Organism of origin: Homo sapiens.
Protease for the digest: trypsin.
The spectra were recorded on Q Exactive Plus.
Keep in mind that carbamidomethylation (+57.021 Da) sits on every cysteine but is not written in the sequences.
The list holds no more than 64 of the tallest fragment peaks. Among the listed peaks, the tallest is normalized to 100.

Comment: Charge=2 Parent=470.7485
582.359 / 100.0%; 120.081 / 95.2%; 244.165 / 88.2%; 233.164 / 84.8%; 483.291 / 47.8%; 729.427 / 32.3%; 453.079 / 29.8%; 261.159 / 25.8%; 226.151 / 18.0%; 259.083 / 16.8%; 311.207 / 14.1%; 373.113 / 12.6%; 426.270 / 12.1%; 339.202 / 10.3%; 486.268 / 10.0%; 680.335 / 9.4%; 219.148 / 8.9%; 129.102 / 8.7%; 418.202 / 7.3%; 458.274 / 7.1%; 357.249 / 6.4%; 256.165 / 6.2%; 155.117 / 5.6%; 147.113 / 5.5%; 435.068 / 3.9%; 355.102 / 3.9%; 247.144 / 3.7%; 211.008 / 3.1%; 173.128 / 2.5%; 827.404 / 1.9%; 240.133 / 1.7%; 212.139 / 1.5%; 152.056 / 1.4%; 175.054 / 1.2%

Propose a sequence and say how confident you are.
LFVGS[Phospho]IPK [99%]

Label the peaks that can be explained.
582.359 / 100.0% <y6-H3PO4>; 120.081 / 95.2% <F immonium>; 244.165 / 88.2% <y2>; 233.164 / 84.8% <a2>; 483.291 / 47.8% <y5-H3PO4>; 729.427 / 32.3% <y7-H3PO4>; 453.079 / 29.8% <?>; 261.159 / 25.8% <b2>; 226.151 / 18.0% <?>; 259.083 / 16.8% <?>; 311.207 / 14.1% <?>; 373.113 / 12.6% <?>; 426.270 / 12.1% <y4-H3PO4>; 339.202 / 10.3% <?>; 486.268 / 10.0% <b5-H3PO4>; 680.335 / 9.4% <y6>; 219.148 / 8.9% <internal FV-CO>; 129.102 / 8.7% <y1-H2O>; 418.202 / 7.3% <?>; 458.274 / 7.1% <?>; 357.249 / 6.4% <y3>; 256.165 / 6.2% <?>; 155.117 / 5.6% <?>; 147.113 / 5.5% <y1>; 435.068 / 3.9% <?>; 355.102 / 3.9% <?>; 247.144 / 3.7% <internal FV>; 211.008 / 3.1% <?>; 173.128 / 2.5% <?>; 827.404 / 1.9% <y7>; 240.133 / 1.7% <?>; 212.139 / 1.5% <?>; 152.056 / 1.4% <?>; 175.054 / 1.2% <?>

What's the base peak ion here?
m/z: 582.359 | Ion: y6-H3PO4 | Description: the last 6 residues (VGSIPK), charge 1+ after loss of phosphoric acid

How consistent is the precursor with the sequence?
Since the calculated m/z is 470.7488, the error works out to -0.7 ppm.

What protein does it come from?
Heterogeneous nuclear ribonucleoprotein Q (SYNCRIP, O60506), residues 245 to 252 (shared; other genes: 1).

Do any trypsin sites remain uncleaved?
Missed cleavages: none.